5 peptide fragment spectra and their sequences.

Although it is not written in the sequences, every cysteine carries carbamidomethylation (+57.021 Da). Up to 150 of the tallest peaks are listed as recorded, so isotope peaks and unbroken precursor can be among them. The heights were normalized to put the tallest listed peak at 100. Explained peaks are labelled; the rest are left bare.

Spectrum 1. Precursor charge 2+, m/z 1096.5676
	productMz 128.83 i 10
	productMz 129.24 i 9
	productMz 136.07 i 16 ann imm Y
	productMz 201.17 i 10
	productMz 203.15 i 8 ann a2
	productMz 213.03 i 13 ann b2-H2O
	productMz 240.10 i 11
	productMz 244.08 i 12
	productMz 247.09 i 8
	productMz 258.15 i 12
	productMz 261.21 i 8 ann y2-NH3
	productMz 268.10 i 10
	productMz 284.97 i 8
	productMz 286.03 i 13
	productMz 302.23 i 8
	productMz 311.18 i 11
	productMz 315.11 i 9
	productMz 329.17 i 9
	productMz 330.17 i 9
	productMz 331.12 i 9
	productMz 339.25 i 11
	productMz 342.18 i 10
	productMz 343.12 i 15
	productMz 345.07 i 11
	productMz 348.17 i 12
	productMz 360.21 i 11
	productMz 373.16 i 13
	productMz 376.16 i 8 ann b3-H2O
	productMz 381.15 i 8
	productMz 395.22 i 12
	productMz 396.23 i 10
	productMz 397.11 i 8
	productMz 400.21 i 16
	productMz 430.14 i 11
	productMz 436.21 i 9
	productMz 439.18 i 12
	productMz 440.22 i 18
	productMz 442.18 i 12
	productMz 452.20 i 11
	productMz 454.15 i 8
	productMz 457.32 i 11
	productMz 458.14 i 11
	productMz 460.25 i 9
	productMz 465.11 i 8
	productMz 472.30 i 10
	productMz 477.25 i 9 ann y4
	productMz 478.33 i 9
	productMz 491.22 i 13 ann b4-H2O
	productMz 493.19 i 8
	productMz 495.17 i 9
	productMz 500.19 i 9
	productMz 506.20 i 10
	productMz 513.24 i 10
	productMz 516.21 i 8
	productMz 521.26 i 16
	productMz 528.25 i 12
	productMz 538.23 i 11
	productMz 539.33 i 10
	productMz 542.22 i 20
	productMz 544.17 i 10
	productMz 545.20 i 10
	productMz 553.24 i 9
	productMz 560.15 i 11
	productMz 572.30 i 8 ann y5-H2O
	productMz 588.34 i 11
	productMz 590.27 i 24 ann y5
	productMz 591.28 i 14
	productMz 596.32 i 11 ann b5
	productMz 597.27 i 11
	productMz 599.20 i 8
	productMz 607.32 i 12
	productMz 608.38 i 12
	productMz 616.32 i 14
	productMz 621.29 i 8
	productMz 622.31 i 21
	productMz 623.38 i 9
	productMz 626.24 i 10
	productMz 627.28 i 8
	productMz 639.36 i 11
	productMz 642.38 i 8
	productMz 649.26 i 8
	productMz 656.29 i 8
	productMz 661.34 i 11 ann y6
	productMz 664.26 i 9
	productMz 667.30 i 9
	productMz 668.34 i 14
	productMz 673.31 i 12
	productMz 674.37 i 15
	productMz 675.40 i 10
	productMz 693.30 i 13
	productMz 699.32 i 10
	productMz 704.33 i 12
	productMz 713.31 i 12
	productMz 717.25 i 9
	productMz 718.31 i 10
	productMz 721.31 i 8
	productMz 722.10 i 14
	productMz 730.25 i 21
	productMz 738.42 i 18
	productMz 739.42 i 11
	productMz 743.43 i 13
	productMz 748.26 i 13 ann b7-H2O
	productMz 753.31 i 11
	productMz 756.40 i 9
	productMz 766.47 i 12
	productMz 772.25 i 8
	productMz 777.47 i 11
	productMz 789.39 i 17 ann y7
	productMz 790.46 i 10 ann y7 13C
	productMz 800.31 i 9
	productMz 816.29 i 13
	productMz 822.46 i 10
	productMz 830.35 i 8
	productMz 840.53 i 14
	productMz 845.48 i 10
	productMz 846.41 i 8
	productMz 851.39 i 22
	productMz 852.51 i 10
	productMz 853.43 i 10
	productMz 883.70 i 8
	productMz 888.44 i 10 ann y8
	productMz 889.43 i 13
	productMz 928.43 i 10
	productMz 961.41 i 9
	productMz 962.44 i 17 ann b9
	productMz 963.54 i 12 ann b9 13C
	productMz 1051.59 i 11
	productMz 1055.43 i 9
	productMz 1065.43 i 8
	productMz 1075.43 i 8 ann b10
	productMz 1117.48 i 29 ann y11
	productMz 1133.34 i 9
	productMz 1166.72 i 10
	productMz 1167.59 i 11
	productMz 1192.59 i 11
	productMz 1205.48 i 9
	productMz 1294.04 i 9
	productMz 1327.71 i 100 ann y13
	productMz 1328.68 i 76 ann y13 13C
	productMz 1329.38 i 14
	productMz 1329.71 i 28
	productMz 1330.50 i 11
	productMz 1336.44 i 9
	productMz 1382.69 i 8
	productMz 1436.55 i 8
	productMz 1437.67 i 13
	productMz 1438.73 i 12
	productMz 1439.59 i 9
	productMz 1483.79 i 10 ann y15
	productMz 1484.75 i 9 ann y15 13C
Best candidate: ETYN(deam)SLGVPIGATVQAIQAMK
Est. probability: 95%
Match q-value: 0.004 | Precursor neutral mass: 2191.121 Da | Order not fixed by the main ion series: E1-S5, G7-V8, G11-T13, Q18-K21

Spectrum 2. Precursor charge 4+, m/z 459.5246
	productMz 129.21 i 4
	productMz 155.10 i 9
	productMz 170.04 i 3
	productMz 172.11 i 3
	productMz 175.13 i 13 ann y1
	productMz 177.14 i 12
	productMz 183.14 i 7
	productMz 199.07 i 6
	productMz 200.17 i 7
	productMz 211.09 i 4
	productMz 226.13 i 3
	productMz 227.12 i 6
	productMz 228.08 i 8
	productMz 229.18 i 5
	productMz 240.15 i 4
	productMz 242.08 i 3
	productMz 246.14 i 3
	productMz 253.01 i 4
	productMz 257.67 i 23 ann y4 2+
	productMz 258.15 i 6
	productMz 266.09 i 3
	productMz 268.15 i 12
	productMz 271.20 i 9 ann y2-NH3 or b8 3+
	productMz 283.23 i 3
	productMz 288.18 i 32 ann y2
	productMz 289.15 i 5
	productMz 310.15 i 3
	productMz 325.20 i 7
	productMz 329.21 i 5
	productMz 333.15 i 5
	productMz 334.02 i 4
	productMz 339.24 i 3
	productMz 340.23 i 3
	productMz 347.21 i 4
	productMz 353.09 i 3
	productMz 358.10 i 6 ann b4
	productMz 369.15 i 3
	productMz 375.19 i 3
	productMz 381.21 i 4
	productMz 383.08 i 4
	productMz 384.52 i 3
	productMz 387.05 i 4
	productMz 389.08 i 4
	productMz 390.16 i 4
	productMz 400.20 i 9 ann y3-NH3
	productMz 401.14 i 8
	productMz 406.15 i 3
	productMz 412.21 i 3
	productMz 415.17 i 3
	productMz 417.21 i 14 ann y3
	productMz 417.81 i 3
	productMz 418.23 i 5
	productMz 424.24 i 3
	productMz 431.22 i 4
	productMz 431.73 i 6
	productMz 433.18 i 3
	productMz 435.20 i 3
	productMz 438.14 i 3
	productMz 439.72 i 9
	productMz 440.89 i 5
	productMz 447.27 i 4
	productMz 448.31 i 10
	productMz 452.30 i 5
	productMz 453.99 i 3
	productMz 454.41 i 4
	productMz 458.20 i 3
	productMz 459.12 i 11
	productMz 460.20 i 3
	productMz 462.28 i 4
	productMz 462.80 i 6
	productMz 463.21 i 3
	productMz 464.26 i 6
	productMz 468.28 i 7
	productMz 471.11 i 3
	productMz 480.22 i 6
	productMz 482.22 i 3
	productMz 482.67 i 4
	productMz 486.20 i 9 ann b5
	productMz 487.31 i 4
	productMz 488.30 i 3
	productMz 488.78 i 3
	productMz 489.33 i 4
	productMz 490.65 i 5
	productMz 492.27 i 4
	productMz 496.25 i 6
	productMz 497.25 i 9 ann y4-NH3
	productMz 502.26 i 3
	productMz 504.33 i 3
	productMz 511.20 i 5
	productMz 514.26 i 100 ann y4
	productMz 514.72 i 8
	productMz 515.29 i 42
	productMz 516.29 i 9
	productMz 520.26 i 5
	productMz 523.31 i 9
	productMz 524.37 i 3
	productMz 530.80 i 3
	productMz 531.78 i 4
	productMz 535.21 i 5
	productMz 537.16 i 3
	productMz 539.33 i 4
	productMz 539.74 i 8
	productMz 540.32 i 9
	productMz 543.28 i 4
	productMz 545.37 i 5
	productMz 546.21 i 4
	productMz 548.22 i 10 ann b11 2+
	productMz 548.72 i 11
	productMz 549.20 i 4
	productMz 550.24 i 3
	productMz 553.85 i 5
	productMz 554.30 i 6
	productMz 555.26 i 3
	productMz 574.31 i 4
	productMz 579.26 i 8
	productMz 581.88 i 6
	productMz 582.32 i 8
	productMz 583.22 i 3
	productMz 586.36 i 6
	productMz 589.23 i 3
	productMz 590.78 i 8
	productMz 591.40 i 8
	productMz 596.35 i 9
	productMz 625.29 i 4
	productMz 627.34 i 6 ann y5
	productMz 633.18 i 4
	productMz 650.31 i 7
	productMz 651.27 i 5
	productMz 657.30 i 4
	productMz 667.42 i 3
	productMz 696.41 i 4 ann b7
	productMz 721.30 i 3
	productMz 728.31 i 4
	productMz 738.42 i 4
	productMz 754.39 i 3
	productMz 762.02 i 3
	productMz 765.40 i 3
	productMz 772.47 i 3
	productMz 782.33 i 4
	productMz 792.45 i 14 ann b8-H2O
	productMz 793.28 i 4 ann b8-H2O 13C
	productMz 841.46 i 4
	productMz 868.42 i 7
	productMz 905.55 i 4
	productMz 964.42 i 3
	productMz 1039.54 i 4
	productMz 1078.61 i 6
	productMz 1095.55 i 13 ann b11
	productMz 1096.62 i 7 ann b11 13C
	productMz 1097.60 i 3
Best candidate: KGATKPINLDGIIPELR
Est. probability: 99%
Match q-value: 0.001 | Precursor neutral mass: 1834.069 Da | Order not fixed by the main ion series: K1-T4, P6-I7, N8-G11

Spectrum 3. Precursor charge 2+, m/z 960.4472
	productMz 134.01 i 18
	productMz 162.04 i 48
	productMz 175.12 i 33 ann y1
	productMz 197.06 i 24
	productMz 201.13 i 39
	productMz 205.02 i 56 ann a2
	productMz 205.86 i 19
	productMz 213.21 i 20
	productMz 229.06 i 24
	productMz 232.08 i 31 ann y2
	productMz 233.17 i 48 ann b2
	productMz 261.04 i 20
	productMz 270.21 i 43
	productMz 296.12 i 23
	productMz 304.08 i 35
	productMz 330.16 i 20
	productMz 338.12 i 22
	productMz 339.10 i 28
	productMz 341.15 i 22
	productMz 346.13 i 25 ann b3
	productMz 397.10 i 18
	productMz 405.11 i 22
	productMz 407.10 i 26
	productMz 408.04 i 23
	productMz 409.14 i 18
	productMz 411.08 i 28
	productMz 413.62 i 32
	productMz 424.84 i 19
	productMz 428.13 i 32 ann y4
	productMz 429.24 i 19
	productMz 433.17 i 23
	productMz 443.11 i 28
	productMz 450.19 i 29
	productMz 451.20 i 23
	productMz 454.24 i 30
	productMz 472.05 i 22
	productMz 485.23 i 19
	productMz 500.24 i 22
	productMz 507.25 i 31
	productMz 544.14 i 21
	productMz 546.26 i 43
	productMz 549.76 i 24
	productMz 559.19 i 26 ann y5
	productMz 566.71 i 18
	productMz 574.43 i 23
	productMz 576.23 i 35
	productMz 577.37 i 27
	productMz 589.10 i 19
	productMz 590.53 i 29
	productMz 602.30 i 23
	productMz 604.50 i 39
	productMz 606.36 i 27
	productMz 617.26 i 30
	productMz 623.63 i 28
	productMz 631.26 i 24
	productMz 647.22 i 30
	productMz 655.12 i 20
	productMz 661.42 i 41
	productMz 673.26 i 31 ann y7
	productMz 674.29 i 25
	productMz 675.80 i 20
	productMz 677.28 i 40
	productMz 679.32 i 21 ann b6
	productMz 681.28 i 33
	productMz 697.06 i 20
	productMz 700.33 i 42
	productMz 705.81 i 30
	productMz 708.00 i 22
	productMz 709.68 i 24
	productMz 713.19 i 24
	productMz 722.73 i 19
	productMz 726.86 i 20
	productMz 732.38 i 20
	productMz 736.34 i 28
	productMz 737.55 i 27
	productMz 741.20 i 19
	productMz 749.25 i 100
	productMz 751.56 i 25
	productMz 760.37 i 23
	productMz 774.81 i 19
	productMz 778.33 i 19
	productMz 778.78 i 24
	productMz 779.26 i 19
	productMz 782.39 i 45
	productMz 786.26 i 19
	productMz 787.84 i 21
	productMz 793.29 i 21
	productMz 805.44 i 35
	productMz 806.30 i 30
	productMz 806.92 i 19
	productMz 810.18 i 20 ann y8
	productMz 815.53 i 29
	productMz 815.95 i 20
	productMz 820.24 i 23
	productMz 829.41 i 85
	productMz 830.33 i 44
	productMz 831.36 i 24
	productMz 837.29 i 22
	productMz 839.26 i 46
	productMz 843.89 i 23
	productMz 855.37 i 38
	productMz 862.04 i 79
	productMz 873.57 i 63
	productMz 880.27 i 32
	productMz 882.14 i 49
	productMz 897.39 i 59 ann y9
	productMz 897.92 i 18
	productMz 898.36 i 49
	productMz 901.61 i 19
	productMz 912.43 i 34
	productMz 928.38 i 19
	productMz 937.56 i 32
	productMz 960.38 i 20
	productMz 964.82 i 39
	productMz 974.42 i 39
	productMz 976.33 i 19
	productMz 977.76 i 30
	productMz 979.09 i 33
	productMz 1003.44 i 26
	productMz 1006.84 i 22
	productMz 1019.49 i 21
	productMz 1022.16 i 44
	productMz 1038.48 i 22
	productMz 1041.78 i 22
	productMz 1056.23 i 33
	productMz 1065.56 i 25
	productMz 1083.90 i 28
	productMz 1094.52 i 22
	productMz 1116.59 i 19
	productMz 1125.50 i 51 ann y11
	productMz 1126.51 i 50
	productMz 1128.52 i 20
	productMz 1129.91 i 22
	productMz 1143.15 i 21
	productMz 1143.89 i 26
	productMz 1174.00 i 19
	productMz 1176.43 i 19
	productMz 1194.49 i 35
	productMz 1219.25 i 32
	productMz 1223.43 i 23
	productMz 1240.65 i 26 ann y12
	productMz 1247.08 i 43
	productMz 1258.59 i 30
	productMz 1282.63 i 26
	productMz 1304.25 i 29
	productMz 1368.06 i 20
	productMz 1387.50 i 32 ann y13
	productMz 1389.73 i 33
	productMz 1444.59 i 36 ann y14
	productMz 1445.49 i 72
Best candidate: TMIEGFDDISHGGMPVGR with an M+1 precursor
Est. probability: 98%
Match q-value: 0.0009 | Precursor neutral mass: 1918.880 Da (M+1 peak) | Order not fixed by the main ion series: T1-M2, D8-I9, P15-V16

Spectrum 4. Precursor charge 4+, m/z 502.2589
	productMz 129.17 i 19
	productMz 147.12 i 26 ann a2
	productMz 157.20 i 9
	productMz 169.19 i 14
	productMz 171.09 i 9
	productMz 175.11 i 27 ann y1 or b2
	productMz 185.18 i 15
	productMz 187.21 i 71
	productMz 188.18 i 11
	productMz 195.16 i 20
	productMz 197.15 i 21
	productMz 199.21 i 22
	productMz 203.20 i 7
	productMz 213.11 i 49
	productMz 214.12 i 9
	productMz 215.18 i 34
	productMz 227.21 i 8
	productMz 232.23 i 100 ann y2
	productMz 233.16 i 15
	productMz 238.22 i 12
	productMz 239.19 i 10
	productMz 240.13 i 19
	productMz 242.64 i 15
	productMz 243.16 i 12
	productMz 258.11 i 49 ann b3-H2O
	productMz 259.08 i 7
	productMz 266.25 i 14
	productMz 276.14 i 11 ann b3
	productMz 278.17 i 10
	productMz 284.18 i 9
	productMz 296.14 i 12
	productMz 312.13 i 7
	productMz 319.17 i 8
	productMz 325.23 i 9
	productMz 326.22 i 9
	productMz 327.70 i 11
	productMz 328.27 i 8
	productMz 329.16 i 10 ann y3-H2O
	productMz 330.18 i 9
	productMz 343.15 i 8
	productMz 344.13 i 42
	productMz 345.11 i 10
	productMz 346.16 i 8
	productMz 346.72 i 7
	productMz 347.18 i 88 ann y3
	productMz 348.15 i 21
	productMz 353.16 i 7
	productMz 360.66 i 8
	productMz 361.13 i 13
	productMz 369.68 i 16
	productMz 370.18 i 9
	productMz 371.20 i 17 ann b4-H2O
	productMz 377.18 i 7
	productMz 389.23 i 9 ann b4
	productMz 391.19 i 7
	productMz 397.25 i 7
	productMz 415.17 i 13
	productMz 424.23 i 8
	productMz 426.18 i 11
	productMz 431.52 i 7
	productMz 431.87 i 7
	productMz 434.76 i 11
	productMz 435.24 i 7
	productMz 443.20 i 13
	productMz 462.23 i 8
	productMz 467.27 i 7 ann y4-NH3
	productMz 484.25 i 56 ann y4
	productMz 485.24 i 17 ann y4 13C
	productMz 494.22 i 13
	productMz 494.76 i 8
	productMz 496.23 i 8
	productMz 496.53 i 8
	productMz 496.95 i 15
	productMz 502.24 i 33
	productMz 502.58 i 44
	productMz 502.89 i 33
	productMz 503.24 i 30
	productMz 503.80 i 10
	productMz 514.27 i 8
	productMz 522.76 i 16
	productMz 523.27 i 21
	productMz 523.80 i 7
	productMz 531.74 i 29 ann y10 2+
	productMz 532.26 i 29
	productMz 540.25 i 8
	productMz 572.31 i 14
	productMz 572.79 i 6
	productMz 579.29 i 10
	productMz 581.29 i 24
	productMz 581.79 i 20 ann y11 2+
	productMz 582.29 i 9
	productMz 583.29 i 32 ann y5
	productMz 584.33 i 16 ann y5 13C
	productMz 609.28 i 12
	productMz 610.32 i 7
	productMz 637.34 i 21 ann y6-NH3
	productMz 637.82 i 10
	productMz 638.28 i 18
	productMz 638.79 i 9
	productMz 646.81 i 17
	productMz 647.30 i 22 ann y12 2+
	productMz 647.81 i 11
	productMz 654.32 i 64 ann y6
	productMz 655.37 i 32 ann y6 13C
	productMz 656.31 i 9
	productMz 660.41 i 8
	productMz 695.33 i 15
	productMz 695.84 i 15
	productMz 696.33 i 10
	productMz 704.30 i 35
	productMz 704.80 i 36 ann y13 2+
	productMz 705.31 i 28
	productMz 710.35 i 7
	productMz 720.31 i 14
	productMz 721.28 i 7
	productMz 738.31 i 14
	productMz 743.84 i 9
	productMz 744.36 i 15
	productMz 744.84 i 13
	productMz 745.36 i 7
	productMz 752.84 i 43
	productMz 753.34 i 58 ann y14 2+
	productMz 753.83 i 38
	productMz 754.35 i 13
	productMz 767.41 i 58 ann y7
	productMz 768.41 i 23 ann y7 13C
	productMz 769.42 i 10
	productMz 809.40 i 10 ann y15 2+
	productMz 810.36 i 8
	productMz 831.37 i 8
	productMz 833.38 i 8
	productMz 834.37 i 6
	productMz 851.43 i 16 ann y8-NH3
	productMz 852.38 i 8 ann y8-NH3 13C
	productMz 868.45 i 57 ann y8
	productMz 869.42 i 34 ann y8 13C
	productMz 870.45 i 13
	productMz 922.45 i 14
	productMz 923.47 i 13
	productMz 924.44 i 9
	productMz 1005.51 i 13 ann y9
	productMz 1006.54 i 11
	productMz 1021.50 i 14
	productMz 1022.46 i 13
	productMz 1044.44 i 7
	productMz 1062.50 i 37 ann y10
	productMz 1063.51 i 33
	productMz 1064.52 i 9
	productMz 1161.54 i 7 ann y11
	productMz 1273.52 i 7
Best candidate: SSTIIPDMVGHTIAVHN(deam)GR
Est. probability: 98%
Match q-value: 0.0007 | Precursor neutral mass: 2005.006 Da | Order not fixed by the main ion series: S1-T3, G18-R19

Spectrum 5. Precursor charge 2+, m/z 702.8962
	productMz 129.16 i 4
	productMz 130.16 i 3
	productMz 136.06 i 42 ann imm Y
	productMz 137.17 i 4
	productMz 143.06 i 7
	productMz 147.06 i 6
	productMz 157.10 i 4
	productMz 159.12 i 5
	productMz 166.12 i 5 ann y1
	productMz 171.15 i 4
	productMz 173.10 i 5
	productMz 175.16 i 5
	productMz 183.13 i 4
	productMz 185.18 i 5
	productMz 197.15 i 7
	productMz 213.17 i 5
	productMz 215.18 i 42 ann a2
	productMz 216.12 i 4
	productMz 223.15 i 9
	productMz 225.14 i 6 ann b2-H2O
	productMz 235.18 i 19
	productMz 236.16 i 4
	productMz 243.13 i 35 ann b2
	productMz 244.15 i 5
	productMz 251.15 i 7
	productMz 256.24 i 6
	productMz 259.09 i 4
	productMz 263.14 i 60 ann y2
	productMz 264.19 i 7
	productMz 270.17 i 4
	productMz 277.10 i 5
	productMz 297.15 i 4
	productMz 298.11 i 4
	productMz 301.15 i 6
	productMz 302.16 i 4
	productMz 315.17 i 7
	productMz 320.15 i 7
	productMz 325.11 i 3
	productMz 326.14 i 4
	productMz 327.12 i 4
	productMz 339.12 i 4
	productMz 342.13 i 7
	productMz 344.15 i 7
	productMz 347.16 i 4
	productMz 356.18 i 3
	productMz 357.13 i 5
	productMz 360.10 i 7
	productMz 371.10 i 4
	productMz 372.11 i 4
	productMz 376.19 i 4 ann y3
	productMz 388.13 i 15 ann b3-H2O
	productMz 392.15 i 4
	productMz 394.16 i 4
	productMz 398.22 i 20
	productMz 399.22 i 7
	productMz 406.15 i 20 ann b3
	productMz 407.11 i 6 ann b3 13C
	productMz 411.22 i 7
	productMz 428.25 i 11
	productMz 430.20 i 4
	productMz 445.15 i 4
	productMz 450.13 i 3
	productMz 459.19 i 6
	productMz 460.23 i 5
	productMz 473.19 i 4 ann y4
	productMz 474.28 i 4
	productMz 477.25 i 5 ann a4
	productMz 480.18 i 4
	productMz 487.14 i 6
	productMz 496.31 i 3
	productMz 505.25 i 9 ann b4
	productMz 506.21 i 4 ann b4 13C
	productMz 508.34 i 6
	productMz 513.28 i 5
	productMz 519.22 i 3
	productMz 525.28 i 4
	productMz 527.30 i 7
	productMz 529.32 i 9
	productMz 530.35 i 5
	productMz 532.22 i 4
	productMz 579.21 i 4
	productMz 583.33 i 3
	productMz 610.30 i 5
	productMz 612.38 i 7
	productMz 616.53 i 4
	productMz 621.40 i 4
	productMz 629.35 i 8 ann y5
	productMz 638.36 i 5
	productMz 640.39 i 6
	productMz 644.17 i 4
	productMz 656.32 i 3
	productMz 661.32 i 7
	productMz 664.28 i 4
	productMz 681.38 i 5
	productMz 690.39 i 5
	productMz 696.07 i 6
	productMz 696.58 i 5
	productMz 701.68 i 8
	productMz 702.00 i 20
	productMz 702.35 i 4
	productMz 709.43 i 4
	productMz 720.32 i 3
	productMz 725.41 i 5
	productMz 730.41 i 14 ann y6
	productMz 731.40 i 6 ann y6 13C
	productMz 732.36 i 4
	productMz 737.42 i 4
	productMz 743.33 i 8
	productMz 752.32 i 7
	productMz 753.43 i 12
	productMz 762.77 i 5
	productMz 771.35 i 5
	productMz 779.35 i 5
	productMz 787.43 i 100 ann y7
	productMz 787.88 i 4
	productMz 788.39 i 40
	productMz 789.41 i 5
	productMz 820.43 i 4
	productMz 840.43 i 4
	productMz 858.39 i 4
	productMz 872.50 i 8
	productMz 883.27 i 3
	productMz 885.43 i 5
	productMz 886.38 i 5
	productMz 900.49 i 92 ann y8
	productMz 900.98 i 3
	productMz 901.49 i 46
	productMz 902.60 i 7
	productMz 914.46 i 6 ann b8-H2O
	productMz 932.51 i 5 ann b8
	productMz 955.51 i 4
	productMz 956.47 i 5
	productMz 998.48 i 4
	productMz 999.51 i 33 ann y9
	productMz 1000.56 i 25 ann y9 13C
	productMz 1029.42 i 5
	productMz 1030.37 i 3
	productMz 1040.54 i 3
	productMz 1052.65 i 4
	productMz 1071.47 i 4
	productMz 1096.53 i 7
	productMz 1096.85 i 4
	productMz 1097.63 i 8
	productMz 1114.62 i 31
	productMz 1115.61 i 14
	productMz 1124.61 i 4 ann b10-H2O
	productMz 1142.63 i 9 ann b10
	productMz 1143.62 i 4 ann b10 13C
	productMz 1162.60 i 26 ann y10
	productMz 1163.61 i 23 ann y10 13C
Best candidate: EIYVLGTRPIPF
Est. probability: 99%
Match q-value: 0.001 | Precursor neutral mass: 1403.778 Da | Order not fixed by the main ion series: E1-I2

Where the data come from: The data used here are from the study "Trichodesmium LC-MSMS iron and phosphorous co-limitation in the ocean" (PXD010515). The sample was sourced from Trichodesmium erythraeum IMS101. Experimental condition: strain: IMS101. The peptides come from proteins digested with trypsin. The spectra were recorded on Orbitrap Fusion. The fragment scans are low resolution (about ±0.5 m/z).